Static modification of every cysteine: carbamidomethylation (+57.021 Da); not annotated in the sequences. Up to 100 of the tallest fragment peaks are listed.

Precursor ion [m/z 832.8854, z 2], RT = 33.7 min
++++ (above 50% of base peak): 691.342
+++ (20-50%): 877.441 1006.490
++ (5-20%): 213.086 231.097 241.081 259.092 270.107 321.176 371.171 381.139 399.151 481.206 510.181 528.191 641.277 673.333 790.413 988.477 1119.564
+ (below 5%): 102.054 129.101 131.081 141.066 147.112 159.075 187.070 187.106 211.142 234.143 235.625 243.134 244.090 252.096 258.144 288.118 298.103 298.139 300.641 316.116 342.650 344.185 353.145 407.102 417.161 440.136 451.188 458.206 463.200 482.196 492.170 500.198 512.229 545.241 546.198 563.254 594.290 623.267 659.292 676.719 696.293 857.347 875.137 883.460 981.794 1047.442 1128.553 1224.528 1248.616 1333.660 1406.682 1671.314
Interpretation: EEGTELESVPLCSSK
P(correct): 0.99
Theoretical neutral mass: 1663.7611 Da
Mass error: -2.9 ppm
Matched intensity: 76%
Bonds covered: 13 of 14
Neutral mass: 1663.756 Da
Residues the ladder does not order: none
Assigned peaks: 147.112 (y1) | 234.143 (y2) | 321.176 (y3) | 481.206 (y4) | 594.290 (y5) | 691.342 (y6) | 790.413 (y7) | 877.441 (y8) | 1006.490 (y9) | 1119.564 (y10) | 1248.616 (y11) | 1406.682 (y13) | 259.092 (b2) | 316.116 (b3) | 417.161 (b4) | 546.198 (b5) | 659.292 (b6) | 129.101 (y1-H2O) | 463.200 (y4-H2O) | 673.333 (y6-H2O) | 988.477 (y9-H2O) | 241.081 (b2-H2O) | 298.103 (b3-H2O) | 399.151 (b4-H2O) | 528.191 (b5-H2O) | 641.277 (b6-H2O) | 857.347 (b8-H2O) | 102.054 (a1) | 231.097 (a2) | 288.118 (a3) | 131.081 (internal GT-CO) | 141.066 (internal GT-H2O) | 159.075 (internal GT) | 187.070 (internal EG) | 187.106 (internal SV) | 211.142 (internal PL) | 243.134 (internal EL) | 371.171 (internal PLC) | 458.206 (internal PLCS) | 545.241 (internal PLCSS)

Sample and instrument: Recorded for this sample: run type: standard. The fragments were produced by HCD. The sample consists of synthetic peptides.